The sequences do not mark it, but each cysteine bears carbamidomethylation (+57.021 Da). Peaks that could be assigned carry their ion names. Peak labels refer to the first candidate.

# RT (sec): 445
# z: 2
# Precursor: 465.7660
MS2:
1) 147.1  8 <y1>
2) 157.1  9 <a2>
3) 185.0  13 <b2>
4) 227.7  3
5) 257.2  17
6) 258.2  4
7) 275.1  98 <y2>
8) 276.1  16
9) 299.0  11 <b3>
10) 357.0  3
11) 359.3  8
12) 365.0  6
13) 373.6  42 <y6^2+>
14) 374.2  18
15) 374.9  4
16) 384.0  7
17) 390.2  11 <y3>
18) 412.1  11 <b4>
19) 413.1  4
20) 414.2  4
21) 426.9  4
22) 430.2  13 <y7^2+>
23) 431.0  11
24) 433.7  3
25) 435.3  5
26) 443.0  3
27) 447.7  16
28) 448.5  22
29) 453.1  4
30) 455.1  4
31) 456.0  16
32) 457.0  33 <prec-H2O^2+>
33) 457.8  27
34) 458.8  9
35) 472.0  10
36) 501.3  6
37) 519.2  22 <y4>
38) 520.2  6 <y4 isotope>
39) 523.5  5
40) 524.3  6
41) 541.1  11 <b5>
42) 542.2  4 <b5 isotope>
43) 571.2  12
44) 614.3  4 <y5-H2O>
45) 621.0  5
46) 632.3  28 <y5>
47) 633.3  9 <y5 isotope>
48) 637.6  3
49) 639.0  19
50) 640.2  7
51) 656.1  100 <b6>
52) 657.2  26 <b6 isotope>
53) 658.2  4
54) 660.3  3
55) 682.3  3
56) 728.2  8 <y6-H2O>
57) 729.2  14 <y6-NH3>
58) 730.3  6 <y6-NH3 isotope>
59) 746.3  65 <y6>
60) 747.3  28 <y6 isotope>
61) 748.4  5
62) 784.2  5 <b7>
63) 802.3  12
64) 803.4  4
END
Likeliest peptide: ALNLEDKK
Confidence: almost certain
Modifications: none; Formula: C40H71N11O14; Precursor error: -0.8 ppm; Bonds covered: 7 of 7; Protein: Large ribosomal subunit protein uL10 (rplJ, B2UEN8); Residues: 2-9; Measured neutral mass: 929.517 Da; Order not shown by the fragments: none

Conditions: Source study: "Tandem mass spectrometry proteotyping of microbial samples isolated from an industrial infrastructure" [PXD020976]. The enzyme used for digestion was trypsin. The instrument used was LTQ Orbitrap. Expect fragment mass errors of up to 0.5 m/z.